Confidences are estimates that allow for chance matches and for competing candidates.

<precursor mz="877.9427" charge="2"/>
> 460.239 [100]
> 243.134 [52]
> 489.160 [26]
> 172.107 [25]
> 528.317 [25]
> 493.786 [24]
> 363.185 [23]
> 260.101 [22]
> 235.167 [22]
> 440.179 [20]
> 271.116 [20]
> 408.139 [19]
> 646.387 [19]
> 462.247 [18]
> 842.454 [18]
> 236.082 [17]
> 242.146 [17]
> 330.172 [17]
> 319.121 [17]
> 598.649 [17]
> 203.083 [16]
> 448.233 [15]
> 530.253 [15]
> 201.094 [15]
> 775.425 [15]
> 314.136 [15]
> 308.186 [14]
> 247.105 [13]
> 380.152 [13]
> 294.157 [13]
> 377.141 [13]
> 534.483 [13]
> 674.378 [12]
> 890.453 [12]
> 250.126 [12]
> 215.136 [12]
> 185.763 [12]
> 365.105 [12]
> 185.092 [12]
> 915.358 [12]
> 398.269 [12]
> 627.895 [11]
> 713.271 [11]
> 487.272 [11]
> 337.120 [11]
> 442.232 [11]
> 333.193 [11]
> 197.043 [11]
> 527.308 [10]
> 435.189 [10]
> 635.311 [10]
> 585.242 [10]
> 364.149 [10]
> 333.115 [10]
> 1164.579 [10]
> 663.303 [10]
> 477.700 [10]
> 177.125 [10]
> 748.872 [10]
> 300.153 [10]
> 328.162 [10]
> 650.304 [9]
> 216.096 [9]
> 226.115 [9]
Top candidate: IEYDTFGELKVPTDK
Confidence in the match: 90%
Other contenders: none found
Mods: none; Elemental formula: C80H123N17O27; Calculated monoisotopic mass: 1753.8774 Da; Mass error: -3.8 ppm; Share of listed intensity explained: 28%; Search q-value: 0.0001; Protein match: Fumarate hydratase, mitochondrial (Fh, P14408); Protein positions: 49-63; Organism: Rattus norvegicus; Residues whose order the peaks leave open: I1-E2, Y3-F6, G7-V11, T13-K15
Labelled peaks: y3 (363.19); y4 (460.24); y9(2+) (493.79); b2 (243.13); y4-18 (442.23); a2 (215.14); internal GEL (300.15); internal PTD (314.14); internal DTF (364.15); internal EYD (408.14); internal TFGE (435.19)

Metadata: The biological source of the sample is Rattus norvegicus. The sample: strain: Sprague-Dawley; material: liver tissue. Digested with trypsin. The instrument was impact II.